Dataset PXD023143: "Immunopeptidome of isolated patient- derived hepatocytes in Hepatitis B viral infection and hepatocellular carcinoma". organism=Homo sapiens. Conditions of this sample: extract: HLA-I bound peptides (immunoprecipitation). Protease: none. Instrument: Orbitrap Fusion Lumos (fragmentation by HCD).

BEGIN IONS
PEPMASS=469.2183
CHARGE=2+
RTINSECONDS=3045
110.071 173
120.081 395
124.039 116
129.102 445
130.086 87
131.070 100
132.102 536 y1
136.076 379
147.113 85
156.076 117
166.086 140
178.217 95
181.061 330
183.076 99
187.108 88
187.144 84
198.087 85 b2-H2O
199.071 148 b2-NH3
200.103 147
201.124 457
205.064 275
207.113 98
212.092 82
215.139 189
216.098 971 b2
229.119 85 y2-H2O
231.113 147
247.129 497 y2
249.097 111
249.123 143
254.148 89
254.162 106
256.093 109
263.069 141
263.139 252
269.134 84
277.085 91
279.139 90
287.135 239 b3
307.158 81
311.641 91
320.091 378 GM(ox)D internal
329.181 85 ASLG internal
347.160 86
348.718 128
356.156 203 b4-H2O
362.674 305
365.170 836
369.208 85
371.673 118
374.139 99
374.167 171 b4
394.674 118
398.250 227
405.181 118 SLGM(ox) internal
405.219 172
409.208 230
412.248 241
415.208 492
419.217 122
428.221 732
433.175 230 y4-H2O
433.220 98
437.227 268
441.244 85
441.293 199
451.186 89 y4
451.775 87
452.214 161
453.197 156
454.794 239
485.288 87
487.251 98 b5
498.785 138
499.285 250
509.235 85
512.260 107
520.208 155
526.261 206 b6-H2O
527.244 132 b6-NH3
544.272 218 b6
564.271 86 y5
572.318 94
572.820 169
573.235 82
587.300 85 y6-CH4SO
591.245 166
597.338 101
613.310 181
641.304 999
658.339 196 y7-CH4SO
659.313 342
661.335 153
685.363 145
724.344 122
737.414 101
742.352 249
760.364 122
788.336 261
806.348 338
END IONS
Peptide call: SQASLGM(ox)DI
ID confidence: very high, 99%
Next best: none in contention
Mods: oxidation on M7
Theoretical neutral mass: 936.4222 Da
Precursor error: -0.2 ppm
Bonds covered: 7 of 8
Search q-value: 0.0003
Neutral mass: 936.422 Da